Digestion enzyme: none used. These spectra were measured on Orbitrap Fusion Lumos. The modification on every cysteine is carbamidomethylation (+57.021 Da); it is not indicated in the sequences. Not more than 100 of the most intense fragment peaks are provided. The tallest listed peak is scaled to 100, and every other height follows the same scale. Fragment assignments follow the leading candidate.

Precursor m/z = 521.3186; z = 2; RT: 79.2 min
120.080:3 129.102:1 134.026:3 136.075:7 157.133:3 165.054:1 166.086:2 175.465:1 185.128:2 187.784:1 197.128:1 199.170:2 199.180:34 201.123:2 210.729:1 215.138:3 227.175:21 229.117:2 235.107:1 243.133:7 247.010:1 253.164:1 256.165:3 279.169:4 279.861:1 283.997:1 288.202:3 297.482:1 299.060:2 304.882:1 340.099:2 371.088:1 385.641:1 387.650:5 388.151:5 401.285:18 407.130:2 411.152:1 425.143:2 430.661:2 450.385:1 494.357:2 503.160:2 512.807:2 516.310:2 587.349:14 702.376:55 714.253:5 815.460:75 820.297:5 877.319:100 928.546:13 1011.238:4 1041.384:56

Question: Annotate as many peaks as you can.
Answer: y2 +RI = 288.202, y3 +L = 401.285, y4 +D = 516.310, y5 +A = 587.349, y6 +D = 702.376, y7 +I = 815.460, y8 +L = 928.546, b2 +LL = 227.175, a2 = 199.180, precursor-NH3++ = 512.807, ID-CO internal = 201.123, ID internal = 229.117

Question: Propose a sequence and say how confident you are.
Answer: LLIDADLRI
Assignment confidence: 99%

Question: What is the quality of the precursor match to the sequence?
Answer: The m/z should be 521.3188 in theory, so the error is -0.3 ppm.